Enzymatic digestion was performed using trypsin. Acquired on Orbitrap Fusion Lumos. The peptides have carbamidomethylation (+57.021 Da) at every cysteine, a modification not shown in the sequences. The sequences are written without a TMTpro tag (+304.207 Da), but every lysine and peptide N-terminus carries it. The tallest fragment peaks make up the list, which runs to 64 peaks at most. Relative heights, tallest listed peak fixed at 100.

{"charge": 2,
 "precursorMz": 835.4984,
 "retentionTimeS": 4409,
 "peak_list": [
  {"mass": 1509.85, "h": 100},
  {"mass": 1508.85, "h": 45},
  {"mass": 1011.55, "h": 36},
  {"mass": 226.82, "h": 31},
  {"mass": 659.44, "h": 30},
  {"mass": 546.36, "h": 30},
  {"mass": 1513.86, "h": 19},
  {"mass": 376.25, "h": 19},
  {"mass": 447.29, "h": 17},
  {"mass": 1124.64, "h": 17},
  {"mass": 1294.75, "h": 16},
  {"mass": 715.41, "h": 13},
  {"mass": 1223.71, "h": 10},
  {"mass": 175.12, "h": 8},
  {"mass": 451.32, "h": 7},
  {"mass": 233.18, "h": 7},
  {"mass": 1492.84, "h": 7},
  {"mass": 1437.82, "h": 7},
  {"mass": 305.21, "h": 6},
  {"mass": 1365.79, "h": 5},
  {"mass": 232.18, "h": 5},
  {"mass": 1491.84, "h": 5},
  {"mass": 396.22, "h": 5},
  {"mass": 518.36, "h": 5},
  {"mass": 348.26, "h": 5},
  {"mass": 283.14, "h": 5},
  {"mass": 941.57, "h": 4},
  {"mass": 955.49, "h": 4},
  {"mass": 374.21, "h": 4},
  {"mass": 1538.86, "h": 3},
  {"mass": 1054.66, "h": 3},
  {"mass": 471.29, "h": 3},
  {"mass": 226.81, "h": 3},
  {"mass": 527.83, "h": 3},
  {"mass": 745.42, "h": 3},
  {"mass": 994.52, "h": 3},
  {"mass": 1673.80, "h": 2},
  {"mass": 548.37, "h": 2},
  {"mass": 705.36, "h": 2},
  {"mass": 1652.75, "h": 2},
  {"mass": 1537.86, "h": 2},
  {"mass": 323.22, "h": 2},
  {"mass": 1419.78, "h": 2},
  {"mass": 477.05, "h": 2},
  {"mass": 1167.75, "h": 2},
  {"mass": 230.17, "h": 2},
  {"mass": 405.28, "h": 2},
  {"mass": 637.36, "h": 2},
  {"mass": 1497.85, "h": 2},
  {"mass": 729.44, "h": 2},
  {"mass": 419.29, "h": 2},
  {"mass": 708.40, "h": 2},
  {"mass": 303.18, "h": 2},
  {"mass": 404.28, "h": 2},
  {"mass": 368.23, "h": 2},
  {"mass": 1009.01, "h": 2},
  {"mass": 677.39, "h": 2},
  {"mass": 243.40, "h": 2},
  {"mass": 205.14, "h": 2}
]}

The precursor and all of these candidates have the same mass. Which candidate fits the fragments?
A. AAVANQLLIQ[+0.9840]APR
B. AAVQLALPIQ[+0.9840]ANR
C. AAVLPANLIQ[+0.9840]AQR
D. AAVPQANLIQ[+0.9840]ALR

C (AAVLPANLIQ[+0.9840]AQR). b and y ions matched to peaks: 7 for A, 7 for B, 13 for C and 7 for D.

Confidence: 0.98
Matched peaks: 175.12 -> y1, 283.14 -> internal PAN, 303.18 -> y2, 305.21 -> intact tag, 348.26 -> a1, 374.21 -> y3, 376.25 -> b1, 396.22 -> internal LPAN, 419.29 -> a2, 447.29 -> b2, 518.36 -> a3, 546.36 -> b3, 659.44 -> b4, 941.57 -> b7, 994.52 -> y9-17, 1011.55 -> y9, 1054.66 -> b8, 1124.64 -> y10, 1223.71 -> y11, 1294.75 -> y12